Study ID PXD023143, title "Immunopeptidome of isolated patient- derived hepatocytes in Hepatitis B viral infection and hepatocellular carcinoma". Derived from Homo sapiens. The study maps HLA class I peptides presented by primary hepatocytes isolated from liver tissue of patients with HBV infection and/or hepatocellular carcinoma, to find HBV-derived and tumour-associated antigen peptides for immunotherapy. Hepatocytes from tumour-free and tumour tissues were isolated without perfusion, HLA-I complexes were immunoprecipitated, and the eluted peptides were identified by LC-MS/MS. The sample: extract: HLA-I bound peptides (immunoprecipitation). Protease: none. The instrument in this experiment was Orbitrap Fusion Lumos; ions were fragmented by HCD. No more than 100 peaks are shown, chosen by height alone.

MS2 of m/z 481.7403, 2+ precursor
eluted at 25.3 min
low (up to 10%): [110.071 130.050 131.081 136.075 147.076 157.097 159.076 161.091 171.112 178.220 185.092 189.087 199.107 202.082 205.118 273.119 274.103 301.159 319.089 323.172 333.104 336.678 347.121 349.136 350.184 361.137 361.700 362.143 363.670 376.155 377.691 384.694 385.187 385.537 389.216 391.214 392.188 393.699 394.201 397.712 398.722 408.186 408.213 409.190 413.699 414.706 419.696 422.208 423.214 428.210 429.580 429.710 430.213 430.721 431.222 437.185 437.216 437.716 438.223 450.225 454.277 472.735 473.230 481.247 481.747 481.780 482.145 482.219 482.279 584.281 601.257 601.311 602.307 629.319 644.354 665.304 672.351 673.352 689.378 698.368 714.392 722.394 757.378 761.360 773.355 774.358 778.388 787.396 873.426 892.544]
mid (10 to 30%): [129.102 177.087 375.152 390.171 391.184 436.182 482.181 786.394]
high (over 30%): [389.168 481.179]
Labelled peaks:
157.097,a2
159.076,y2-H2O
177.087,y2
185.092,b2
273.119,y3-H2O
274.103,y3-NH3
301.159,b5^2+
336.678,b6^2+
384.694,b7-H2O^2+
385.187,b7-NH3^2+
393.699,b7^2+
394.201,b7^2+ isotope
428.210,b8-H2O^2+
429.710,y8-NH3^2+
430.213,y8-NH3^2+ isotope
437.216,b8^2+
437.716,b8^2+ isotope
454.277,b4
472.735,parent-H2O^2+
473.230,parent-NH3^2+
584.281,b5-NH3
601.311,b5
644.354,a6
665.304,y6
672.351,b6
673.352,b6 isotope
714.392,y7-CH4SO
722.394,b7-CH4SO
761.360,y7-NH3
778.388,y7
786.394,b7
787.396,b7 isotope
873.426,b8
Top hit: SPLRM[Oxidation]ANSA
Estimated probability: 99%
Other contenders: none
Monoisotopic mass: 961.4651 Da
Precursor error: +1.0 ppm
Bond coverage: 7 of 8
Organism: Homo sapiens
Measured neutral mass: 961.466 Da